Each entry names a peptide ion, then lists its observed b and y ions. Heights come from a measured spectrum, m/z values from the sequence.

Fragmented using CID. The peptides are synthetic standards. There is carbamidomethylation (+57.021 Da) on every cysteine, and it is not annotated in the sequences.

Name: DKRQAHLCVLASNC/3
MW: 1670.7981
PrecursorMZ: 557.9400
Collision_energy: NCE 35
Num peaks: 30
179.048 9 y1
200.619 1 b3++
244.129 1 b2
293.091 3 y2
300.167 1 b5++
368.696 1 b6++
380.123 4 y3
400.230 1 b3
425.238 2 b7++
451.161 3 y4
505.253 13 b8++
537.247 11 y9++
554.788 1 b9++
564.245 1 y5
599.326 2 b5
611.330 19 b10++
636.795 4 y11++
646.848 26 b11++
663.313 8 y6
690.364 34 b12++
714.845 4 y12++
736.385 3 b6
747.386 100 b13++
778.893 2 y13++
823.344 2 y7
849.469 1 b7
936.428 3 y8
1009.500 1 b8
1073.487 1 y9
1108.568 1 b9

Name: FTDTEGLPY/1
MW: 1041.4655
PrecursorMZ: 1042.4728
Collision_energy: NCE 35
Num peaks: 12
364.150 1 b3
392.218 1 y3
449.239 1 y4
465.198 1 b4
578.282 1 y5
594.241 2 b5
651.262 3 b6
679.330 1 y6
764.346 100 b7
794.357 1 y7
861.399 2 b8
895.404 1 y8

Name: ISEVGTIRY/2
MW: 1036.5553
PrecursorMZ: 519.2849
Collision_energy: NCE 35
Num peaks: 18
182.081 6 y1
201.123 14 b2
305.171 1 y5++
330.166 17 b3
338.182 15 y2
428.748 69 b8++
429.234 69 b4
451.266 15 y3
462.743 3 y8++
486.256 6 b5
552.314 17 y4
587.304 3 b6
609.336 100 y5
700.388 3 b7
708.404 37 y6
837.446 34 y7
856.489 15 b8
924.479 14 y8